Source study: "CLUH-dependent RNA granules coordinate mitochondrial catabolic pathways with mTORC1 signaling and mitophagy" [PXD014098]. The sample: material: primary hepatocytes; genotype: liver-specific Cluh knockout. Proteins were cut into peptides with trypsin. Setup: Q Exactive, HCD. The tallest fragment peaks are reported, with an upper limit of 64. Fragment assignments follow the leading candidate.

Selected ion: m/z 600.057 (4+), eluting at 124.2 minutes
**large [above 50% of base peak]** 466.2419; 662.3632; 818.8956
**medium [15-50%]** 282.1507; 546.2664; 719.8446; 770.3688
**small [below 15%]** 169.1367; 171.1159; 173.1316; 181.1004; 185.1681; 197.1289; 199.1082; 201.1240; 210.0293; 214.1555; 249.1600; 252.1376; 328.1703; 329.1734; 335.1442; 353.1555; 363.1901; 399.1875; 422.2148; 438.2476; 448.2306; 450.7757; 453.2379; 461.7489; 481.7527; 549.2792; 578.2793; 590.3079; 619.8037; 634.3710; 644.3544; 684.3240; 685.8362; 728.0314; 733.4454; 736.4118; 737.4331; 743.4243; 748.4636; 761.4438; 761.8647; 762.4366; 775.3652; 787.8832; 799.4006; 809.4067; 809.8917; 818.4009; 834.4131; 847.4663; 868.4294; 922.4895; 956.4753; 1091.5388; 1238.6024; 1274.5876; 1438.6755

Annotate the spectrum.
{"363.1901": "y3", "578.2793": "y6", "847.4663": "y8", "481.7527": "y9++", "1091.5388": "y10", "546.2664": "y10++", "1238.6024": "y11", "619.8037": "y11++", "684.3240": "y12++", "1438.6755": "y13", "719.8446": "y13++", "770.3688": "y14++", "818.8956": "y15++", "868.4294": "y16++", "353.1555": "b4", "466.2419": "b5", "282.1507": "b6++", "662.3632": "b7", "761.8647": "y14-NH3++", "809.8917": "y15-H2O++", "335.1442": "b4-H2O", "448.2306": "b5-H2O", "644.3544": "b7-H2O", "743.4243": "b8-H2O", "438.2476": "a5", "634.3710": "a7", "197.1289": "internal PV", "199.1082": "internal PT", "201.1240": "internal IS", "399.1875": "internal PTAE"}

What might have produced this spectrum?
1) HGGTIPVVPTAEFQ[Deamidated]DRISGASEK (98%)

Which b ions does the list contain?
b4, b5, b6 and b7.

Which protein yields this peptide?
Glutamate dehydrogenase 1, mitochondrial (Glud1, P26443), residues 481 to 503.